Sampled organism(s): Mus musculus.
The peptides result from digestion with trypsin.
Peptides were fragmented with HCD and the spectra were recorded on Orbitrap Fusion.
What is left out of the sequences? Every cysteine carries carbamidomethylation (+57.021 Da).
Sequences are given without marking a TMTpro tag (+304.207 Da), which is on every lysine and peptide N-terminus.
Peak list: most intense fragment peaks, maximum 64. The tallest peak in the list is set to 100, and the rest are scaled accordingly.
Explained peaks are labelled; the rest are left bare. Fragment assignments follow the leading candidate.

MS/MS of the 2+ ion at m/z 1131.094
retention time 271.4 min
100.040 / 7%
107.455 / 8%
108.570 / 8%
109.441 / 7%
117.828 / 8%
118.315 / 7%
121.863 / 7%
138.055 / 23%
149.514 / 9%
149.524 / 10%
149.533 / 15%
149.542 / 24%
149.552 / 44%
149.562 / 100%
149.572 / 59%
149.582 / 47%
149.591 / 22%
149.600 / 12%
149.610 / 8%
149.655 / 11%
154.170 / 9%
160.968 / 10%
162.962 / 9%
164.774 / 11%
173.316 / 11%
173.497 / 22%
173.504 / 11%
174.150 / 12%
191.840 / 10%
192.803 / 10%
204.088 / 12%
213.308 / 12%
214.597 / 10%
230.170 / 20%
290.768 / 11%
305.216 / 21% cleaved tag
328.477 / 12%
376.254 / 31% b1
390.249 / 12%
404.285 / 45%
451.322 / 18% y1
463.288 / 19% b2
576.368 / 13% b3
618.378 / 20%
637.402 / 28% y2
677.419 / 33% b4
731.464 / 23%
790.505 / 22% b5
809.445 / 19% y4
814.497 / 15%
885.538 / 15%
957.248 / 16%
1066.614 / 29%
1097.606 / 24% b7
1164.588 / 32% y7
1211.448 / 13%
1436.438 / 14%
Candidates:
1. ASLTLFCPEEGDWK | 99%
Chemical formula: C90[13C]14H159N19[15N]4O30S
Calculated monoisotopic mass: 2260.1695 Da
Intensity explained: 24%
Backbone bonds with an ion: 9 of 13
Protein match: Microtubule-associated protein 1B (Map1b, P14873)
Protein's organism: Mus musculus
Measured neutral mass: 2260.173 Da
Order taken from the database: F6-C7, P8-E10, G11-D12